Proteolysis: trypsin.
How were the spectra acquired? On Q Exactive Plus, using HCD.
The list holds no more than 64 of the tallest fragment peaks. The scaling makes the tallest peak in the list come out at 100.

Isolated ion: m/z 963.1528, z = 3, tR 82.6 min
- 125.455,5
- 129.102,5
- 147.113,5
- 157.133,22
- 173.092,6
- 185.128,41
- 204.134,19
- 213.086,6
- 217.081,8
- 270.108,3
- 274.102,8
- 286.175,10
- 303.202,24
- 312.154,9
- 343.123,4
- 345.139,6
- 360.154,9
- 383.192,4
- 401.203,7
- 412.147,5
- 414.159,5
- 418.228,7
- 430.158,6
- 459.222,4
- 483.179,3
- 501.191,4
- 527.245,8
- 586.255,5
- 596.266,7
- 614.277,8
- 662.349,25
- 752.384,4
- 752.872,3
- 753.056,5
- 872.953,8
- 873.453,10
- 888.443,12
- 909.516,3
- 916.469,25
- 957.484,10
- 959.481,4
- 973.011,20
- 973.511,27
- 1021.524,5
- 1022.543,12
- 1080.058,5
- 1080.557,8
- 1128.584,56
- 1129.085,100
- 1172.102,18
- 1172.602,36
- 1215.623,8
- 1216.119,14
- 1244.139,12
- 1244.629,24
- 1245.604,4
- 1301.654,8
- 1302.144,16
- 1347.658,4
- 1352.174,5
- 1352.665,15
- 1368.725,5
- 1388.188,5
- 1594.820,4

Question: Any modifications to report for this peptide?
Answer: No, none.

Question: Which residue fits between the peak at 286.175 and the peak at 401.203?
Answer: The difference is 115.028, which corresponds to aspartate (D), residue mass 115.027.

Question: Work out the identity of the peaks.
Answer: y(1)+ = 147.113 | y(2)+ = 204.134 | y(3)+ = 303.202 | y(4)+ = 418.228 | y(6)+ = 662.349 | y(8)+ = 888.443 | y(9)+ = 959.481 | y(12)+ = 1347.658 | y(13)++ = 752.384 | y(16)++ = 872.953 | y(17)++ = 916.469 | y(18)++ = 973.011 | y(19)++ = 1022.543 | y(20)++ = 1080.058 | y(21)++ = 1128.584 | y(22)++ = 1172.102 | y(23)++ = 1215.623 | y(26)++ = 1352.174 | b(2)+ = 185.128 | b(3)+ = 286.175 | b(4)+ = 401.203 | y(1)-H2O+ = 129.102 | b(4)-H2O+ = 383.192 | b(6)-H2O+ = 527.245 | b(7)-H2O+ = 614.277 | a(2)+ = 157.133 | p-NH3+++ = 957.484 | internal-AT = 173.092 | internal-PD = 213.086 | internal-TD = 217.081 | internal-TDG = 274.102 | internal-PDV = 312.154 | internal-ATDG = 345.139 | internal-PFD = 360.154 | internal-PFDV = 459.222 | y(16)++ isotope = 873.453 | y(18)++ isotope = 973.511 | y(20)++ isotope = 1080.557 | y(21)++ isotope = 1129.085 | y(22)++ isotope = 1172.602 | y(23)++ isotope = 1216.119 | y(26)++ isotope = 1352.665

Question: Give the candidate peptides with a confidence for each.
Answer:
1) IATDGSSPDVISGAIRPQYAPEPFDVGK: 99%

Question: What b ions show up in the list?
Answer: b2, b3 and b4.